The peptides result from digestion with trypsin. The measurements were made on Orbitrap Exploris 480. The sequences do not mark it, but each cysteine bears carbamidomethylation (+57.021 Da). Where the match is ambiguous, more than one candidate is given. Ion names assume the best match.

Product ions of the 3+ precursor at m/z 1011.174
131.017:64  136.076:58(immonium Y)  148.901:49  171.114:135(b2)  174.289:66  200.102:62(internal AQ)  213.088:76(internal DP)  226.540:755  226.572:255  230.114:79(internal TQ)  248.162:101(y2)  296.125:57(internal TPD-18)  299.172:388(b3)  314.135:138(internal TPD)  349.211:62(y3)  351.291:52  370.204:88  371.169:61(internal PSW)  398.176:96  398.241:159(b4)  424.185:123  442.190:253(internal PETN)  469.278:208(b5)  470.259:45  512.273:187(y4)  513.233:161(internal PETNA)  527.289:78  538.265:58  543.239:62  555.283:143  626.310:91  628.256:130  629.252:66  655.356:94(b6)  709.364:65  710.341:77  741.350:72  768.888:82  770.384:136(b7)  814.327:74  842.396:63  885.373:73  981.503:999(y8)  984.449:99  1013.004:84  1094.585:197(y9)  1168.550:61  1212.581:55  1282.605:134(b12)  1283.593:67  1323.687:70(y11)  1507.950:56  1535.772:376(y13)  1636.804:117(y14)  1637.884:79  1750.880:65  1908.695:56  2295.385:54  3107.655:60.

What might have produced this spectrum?
VAQVAWDPETNAITPDTQLPSWVYTTK
Estimated confidence: secure

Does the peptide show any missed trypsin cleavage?
No missed sites.

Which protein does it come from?
ATP citrate synthase (FOMPIDRAFT_1056543, S8DIY9, Fomitopsis schrenkii), residues 42 to 68 (shared; other genes: 1).

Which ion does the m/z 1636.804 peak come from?
m/z: 1636.804 | Ion: y14 | Description: the last 14 residues (TPDTQLPSWVYTTK), charge 1+

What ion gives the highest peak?
m/z: 981.503 | Ion: y8 | Description: the last 8 residues (PSWVYTTK), charge 1+